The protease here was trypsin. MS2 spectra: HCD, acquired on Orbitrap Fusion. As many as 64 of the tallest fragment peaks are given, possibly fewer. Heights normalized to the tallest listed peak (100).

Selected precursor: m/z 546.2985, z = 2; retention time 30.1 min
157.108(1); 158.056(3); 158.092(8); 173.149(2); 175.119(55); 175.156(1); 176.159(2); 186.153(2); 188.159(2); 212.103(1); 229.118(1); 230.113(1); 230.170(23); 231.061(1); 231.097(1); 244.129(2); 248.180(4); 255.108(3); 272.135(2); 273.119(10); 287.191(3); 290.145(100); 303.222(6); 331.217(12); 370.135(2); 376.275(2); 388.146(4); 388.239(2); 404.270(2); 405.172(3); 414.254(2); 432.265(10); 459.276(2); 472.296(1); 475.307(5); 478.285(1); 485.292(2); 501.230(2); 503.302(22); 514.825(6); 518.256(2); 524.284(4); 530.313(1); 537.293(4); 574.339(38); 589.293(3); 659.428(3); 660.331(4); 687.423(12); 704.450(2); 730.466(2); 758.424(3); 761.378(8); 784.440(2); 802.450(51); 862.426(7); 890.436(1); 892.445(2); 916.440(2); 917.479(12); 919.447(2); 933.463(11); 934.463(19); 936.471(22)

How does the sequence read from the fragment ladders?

With m/z 546.2985 and charge 2+, the precursor has a neutral mass of 1090.582 Da.

The y ions, taken from the C-terminus, build up from water plus a proton (19.018):
y1 175.119: +156.101 = R
y2 290.145: +115.026 = D
y3 405.172: +115.027 = D
y4 518.256: +113.084 = L/I
y5 589.293: +71.037 = A
y6 660.331: +71.038 = A
y7 761.378: +101.047 = T
The last y ion falls 330.21 short of MH+, which corresponds to T with the terminal +229.16

b ions read from the N-terminal end; the starting point is a proton (1.007):
b1 331.217: +330.210 = T with the terminal +229.16
b2 432.265: +101.048 = T
b3 503.302: +71.037 = A
b4 574.339: +71.037 = A
b5 687.423: +113.084 = L/I
b6 802.450: +115.027 = D
b7 917.479: +115.029 = D
Remainder from the last b ion to MH+ minus water: 156.10 = R

The match is [TMT6plex]-TTAALDDR (calculated mass 1090.582 Da). The mass differences alone cannot distinguish L from I.

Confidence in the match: 99%
Assignments: 157.108 = y1-H2O+, 158.092 = y1-NH3+, 175.119 = y1+, 229.118 = int LD, 230.170 = cleaved tag, 231.061 = int DD, 244.129 = int TAA, 272.135 = y2-H2O+, 273.119 = y2-NH3+, 290.145 = y2+, 303.222 = a1+, 331.217 = b1+, 388.146 = y3-NH3+, 404.270 = a2+, 405.172 = y3+, 414.254 = b2-H2O+, 432.265 = b2+, 475.307 = a3+, 485.292 = b3-H2O+, 501.230 = y4-NH3+, 503.302 = b3+, 518.256 = y4+, 537.293 = p-H2O++, 574.339 = b4+, 589.293 = y5+, 659.428 = a5+, 660.331 = y6+, 687.423 = b5+, 761.378 = y7+, 784.440 = b6-H2O+, 802.450 = b6+, 917.479 = b7+